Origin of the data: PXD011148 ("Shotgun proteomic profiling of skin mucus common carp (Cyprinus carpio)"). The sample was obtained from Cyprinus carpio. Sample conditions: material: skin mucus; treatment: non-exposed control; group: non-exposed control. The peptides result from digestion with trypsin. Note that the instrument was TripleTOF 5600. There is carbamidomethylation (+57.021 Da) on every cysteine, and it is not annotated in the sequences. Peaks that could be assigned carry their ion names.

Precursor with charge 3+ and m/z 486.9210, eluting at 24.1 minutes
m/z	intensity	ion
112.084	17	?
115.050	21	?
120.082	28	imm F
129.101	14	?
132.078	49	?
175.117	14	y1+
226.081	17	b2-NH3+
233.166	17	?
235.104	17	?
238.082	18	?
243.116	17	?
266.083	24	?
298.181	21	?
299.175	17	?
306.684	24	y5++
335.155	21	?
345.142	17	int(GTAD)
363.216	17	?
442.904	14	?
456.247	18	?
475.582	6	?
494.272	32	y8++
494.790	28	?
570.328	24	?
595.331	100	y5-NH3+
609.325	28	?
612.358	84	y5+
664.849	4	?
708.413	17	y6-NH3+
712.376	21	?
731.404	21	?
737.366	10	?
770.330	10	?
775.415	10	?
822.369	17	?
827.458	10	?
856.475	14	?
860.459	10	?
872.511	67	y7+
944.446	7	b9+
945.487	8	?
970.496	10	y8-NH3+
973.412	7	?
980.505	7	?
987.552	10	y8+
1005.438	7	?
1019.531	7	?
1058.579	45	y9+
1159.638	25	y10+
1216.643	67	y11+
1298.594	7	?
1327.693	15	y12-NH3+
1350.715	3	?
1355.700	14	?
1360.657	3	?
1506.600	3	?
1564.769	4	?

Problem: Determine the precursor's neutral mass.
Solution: 1457.741 Da [(m/z − 1.00728) × 3].

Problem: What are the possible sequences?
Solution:
1) NQGTADFLPSRPR [almost certain]

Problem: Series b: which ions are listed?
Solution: b9.

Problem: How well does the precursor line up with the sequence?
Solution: m/z (calc) = 486.9198; error = +2.5 ppm.